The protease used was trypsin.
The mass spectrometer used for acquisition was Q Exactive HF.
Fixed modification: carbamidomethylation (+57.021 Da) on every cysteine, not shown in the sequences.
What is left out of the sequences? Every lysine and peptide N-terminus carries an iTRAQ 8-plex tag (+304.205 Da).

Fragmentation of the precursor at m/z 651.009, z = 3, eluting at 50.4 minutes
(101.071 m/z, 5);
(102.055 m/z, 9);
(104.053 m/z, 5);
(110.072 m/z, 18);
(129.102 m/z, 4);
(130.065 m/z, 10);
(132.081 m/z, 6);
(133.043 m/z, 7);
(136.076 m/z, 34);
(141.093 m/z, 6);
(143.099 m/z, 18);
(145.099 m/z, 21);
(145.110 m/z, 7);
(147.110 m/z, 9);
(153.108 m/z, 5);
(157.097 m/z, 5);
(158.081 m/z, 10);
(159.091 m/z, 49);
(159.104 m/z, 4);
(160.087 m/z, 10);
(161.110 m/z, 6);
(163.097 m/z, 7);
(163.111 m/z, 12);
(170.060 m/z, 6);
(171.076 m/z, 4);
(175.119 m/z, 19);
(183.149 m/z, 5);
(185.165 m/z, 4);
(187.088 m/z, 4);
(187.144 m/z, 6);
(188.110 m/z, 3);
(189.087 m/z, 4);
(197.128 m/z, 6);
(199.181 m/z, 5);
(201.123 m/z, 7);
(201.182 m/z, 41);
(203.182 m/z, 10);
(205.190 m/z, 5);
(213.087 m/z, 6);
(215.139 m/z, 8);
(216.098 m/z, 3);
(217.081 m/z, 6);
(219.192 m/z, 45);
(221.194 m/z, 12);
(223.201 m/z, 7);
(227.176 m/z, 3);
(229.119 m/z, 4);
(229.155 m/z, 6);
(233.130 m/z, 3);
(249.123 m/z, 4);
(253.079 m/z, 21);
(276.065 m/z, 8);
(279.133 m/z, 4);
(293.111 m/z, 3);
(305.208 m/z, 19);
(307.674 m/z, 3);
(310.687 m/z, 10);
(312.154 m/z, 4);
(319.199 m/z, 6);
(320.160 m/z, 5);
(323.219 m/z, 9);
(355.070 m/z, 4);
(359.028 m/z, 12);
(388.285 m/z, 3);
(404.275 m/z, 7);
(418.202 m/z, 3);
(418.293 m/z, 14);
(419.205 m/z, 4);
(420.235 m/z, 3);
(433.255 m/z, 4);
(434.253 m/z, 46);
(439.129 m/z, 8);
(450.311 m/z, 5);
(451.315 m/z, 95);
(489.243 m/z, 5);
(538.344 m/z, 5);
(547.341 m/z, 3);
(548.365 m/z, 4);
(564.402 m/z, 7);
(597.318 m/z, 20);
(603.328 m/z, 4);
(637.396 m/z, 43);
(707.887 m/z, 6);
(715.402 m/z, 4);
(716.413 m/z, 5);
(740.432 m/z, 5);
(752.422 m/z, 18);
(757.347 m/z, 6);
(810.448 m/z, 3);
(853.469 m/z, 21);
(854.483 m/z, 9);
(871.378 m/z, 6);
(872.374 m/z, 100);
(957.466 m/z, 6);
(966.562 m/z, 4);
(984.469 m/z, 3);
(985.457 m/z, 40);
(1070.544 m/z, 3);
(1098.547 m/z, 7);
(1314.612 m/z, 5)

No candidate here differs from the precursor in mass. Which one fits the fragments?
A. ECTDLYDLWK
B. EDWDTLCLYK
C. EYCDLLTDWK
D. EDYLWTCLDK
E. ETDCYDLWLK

(C)
Totals of matched b and y ions: 6 for A, 2 for B, 13 for C, 3 for D and 3 for E.

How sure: 99%
What each peak is: 102.06: immonium E | 133.04: immonium C(cam) | 136.08: immonium Y | 159.09: immonium W | 187.14: int(LT-CO) | 189.09: int(TD-CO) | 197.13: int(LT-H2O) | 199.18: int(LL-CO) | 201.12: int(DL-CO) | 215.14: int(LT) | 217.08: int(TD) | 227.18: int(LL) | 229.12: int(DL) | 276.07: int(CD) | 310.69: y2-NH3 2+ | 319.20: y2 2+ | 434.25: b1 | 439.13: int(YCD) | 451.32: y1 | 597.32: b2 | 637.40: y2 | 752.42: y3 | 757.35: b3 | 853.47: y4 | 872.37: b4 | 957.47: a5 | 966.56: y5 | 985.46: b5 | 1070.54: a6 | 1098.55: b6 | 1314.61: b8